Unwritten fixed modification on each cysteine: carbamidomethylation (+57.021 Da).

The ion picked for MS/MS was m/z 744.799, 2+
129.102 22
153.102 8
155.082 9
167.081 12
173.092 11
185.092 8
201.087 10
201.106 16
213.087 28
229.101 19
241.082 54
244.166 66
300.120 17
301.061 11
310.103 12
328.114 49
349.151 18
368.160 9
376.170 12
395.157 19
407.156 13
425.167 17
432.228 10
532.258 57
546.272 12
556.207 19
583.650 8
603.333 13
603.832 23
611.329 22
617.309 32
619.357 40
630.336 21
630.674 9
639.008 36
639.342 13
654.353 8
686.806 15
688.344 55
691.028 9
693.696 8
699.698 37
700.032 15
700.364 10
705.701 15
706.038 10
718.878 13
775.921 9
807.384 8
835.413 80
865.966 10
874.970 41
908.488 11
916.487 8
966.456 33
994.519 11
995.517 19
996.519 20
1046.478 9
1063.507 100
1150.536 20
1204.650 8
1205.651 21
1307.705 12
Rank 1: [Acetyl]-S[Phospho]ESPMFAANGMPK
Certainty: 0.80
Other possibilities: [Acetyl]-SES[Phospho]PMFAANGMPK [0.20]
The peaks do not settle the modification site.
Assignments, assuming the first: 1063.507 [y10], 835.413 [y8], 244.166 [y2], 532.258 [y10++], 688.344 [y7], 241.082 [b2-H3PO4], 328.114 [b3-H3PO4], 966.456 [y9], 617.309 [y6], 129.102 [y1-H2O], 1150.536 [y11], 229.101 [int. PM], 556.207 [b5-H3PO4], 425.167 [b4-H3PO4], 201.106 [int. PM-CO], 546.272 [y5], 167.081 [int. SP-H2O], 376.170 [int. PMF], 432.228 [y4], 1046.478 [y10-NH3], 185.092 [int. SP]

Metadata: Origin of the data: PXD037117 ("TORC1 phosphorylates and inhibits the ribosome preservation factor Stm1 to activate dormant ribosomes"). The study's record names Saccharomyces cerevisiae and Homo sapiens. The study asks how TORC1 controls dormant ribosomes held by the preservation factor Stm1 under rapamycin or nitrogen starvation, and whether TORC1 phosphorylates Stm1 on re-feeding; the mammalian ortholog SERBP1 is also studied. The sample: extract: phosphopeptides (Fe(III)-IMAC enrichment). What were the spectra measured on? Orbitrap Fusion Lumos.